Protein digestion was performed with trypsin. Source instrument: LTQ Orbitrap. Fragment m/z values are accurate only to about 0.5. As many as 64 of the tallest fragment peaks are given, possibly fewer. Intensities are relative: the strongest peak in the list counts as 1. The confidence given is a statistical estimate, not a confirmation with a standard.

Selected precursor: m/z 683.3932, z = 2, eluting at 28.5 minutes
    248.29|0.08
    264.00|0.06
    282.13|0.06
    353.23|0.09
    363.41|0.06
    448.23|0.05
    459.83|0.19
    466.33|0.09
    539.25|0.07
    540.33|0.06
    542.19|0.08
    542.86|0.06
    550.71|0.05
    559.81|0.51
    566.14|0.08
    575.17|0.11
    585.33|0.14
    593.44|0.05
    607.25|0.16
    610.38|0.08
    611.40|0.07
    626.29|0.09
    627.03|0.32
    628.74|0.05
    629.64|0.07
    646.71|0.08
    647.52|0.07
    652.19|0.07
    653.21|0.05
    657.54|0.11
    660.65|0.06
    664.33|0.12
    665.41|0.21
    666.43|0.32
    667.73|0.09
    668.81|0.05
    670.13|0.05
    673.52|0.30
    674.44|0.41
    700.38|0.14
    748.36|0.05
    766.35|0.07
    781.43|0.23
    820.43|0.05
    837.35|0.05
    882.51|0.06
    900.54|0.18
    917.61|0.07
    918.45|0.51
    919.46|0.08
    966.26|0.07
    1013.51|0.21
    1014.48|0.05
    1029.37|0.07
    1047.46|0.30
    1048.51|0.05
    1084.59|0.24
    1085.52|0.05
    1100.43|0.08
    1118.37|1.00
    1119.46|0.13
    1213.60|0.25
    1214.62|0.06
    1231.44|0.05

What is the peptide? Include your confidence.
LK[Label:13C(6)]AEHDSILAEK[Label:13C(6)]
Confidence: 0.99

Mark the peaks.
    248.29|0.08 b2
    264.00|0.06 none
    282.13|0.06 y2
    353.23|0.09 y3
    363.41|0.06 none
    448.23|0.05 none
    459.83|0.19 y8++
    466.33|0.09 y4
    539.25|0.07 none
    540.33|0.06 none
    542.19|0.08 none
    542.86|0.06 none
    550.71|0.05 none
    559.81|0.51 y10++
    566.14|0.08 none
    575.17|0.11 none
    585.33|0.14 b5
    593.44|0.05 none
    607.25|0.16 b11++
    610.38|0.08 none
    611.40|0.07 none
    626.29|0.09 none
    627.03|0.32 y11++
    628.74|0.05 none
    629.64|0.07 none
    646.71|0.08 none
    647.52|0.07 none
    652.19|0.07 none
    653.21|0.05 none
    657.54|0.11 none
    660.65|0.06 none
    664.33|0.12 none
    665.41|0.21 none
    666.43|0.32 y6
    667.73|0.09 none
    668.81|0.05 none
    670.13|0.05 none
    673.52|0.30 none
    674.44|0.41 precursor-H2O++
    700.38|0.14 b6
    748.36|0.05 none
    766.35|0.07 none
    781.43|0.23 y7
    820.43|0.05 none
    837.35|0.05 none
    882.51|0.06 b8-H2O
    900.54|0.18 b8
    917.61|0.07 none
    918.45|0.51 y8
    919.46|0.08 y8 M+1
    966.26|0.07 none
    1013.51|0.21 b9
    1014.48|0.05 b9 M+1
    1029.37|0.07 none
    1047.46|0.30 y9
    1048.51|0.05 y9 M+1
    1084.59|0.24 b10
    1085.52|0.05 b10 M+1
    1100.43|0.08 none
    1118.37|1.00 y10
    1119.46|0.13 y10 M+1
    1213.60|0.25 b11
    1214.62|0.06 b11 M+1
    1231.44|0.05 none

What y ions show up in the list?
y2, y3, y4, y6, y7, y8, y9, y10 and y11.

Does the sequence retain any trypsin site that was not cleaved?
The peptide contains none.

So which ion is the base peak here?
You are looking at y10 at m/z 1118.37, which corresponds to the last 10 residues (AEHDSILAEK), charge 1+.

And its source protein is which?
Threonine--tRNA ligase 1, cytoplasmic (Tars1, Q9D0R2), residues 63 to 74.